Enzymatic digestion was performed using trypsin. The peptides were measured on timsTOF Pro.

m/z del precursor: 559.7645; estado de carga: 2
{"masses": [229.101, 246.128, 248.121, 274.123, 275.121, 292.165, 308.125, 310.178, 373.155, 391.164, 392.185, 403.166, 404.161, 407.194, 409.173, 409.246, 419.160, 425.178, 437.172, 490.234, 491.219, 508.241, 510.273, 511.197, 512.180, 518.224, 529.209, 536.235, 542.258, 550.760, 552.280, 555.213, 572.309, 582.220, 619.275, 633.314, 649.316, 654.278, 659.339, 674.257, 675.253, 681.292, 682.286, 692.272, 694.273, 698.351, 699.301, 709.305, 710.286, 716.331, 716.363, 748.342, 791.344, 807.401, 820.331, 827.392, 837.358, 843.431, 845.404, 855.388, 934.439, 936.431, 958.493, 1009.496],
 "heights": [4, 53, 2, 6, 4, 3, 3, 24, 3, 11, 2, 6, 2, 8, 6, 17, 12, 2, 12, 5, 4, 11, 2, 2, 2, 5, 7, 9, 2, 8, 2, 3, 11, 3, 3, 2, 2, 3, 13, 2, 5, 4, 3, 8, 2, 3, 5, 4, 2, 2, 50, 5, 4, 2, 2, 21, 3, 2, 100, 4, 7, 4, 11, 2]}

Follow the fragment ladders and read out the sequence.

Precursor m/z 559.7645 at 2+ works out to 1117.514 Da neutral mass.

The y series goes from the C-terminus, and its starting value is water plus a proton (19.018):
y2 310.178: +291.160 = maybe K + Y; order not shown
y3 409.246: +99.068 = V
y4 572.309: +163.063 = Y
y5 659.339: +87.030 = S
y6 716.363: +57.024 = G
y7 845.404: +129.041 = E
y8 958.493: +113.089 = L/I
Mass difference, last y ion to MH+: 160.03 = C(+57.02)

b ladder, starting at 1.007 for a proton, read from the N-terminus:
b2 274.123: +273.116 = maybe C(+57.02) + L/I, or S + W; order not shown
b3 403.166: +129.043 = E
b(n) 710.286: +307.120 = unidentified residues
From the last b ion to the whole peptide (MH+, less water): 390.23 = unidentified residues

These singly charged ions give only part of the sequence: C[Carbamidomethyl]LEGSYV{291.160}. Each L may be isoleucine.

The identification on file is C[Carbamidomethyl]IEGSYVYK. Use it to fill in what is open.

291.160: YK, 291.158 by calculation
Peptide mass: 1117.511 Da (calculated).

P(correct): 0.99
Peak annotations: 246.128 (a2); 274.123 (b2); 292.165 (y2-18); 308.125 (int(GSY)); 310.178 (y2); 403.166 (b3); 407.194 (int(GSYV)); 409.246 (y3); 529.209 (b5-18); 550.760 (p-18^2); 572.309 (y4); 659.339 (y5); 682.286 (a6); 692.272 (b6-18); 698.351 (y6-18); 710.286 (b6); 716.363 (y6); 791.344 (b7-18); 827.392 (y7-18); 845.404 (y7); 958.493 (y8)